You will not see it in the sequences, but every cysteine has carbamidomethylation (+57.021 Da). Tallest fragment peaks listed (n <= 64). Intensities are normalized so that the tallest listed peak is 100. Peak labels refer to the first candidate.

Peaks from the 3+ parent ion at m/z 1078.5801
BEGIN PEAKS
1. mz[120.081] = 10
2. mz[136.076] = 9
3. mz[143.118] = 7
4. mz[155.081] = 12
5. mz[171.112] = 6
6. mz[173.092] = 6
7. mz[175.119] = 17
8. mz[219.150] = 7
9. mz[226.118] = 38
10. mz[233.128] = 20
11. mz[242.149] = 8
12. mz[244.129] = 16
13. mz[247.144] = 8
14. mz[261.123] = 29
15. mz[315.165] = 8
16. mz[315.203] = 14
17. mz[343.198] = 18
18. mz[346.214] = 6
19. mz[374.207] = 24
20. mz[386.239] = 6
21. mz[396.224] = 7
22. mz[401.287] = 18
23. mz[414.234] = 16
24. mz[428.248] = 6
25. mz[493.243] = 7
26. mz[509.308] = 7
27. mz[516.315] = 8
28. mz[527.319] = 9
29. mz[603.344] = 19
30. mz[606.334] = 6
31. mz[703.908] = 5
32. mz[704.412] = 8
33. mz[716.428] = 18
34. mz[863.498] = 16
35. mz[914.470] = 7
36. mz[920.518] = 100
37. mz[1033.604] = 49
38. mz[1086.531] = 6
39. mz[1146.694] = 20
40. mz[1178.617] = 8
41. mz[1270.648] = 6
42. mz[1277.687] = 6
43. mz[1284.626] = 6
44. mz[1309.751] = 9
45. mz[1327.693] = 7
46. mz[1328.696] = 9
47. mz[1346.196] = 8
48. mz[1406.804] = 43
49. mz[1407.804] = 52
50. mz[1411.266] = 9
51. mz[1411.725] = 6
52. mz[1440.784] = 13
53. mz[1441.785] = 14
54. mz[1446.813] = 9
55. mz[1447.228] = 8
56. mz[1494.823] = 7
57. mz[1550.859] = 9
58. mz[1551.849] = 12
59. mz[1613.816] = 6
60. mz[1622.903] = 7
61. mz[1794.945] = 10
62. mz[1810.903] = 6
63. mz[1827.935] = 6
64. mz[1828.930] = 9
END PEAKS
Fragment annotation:
y1 +R	175.119
y3 +LI	401.287
y4 +D	516.315
y5 +S	603.344
y6 +I	716.428
y7 +F	863.498
y8 +G	920.518
y9 +I	1033.604
y10 +L	1146.694
y11 +Y	1309.751
y12 +P	1406.804
y12(2+)	703.908
y14 +GS	1550.859
b2 +AT	173.092
b3 +A	244.129
b4 +V	343.198
b5 +A	414.234
b6 +L	527.319
b13	1327.693
b14 +L	1440.784
b19	1827.935
b19(2+)	914.470
b2-H2O	155.081
b3-H2O	226.118
b5-H2O	396.224
b6-H2O	509.308
b19-NH3	1810.903
a4	315.203
a5	386.239
internal AV-CO	143.118
internal AV	171.112
internal PY-CO	233.128
internal LQ	242.149
internal PY	261.123
internal PYL	374.207
F immonium	120.081
Y immonium	136.076
y12(2+) M+1	704.412
b13 M+1	1328.696
y12 M+1	1407.804
b14 M+1	1441.785
b19 M+1	1828.930
Possible identities: {"ATAVALQSFTSHLLGDAGSPYLIGFISDLIR": "99%"}
Molecular formula: C148H233N37O44; Monoisotopic mass: 3232.7132 Da; Precursor mass error: +1.6 ppm; Explained intensity: 82%; Backbone bonds with an ion: 19 of 30; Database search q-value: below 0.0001; Protein: Sphingosine-1-phosphate transporter SPNS2 (Spns2, Q91VM4); Location: 457-487; Protein's organism: Mus musculus; Stretches of unproven order: A1-T2, Q7-L13, G15-A17, G18-S19

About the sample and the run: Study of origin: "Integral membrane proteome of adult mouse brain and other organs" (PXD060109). Source organism: Mus musculus. Experimental condition: genotype: wild type; material: lung; extract: integral membrane fraction (carbonate-extracted); time: adult. Digestion enzyme: trypsin.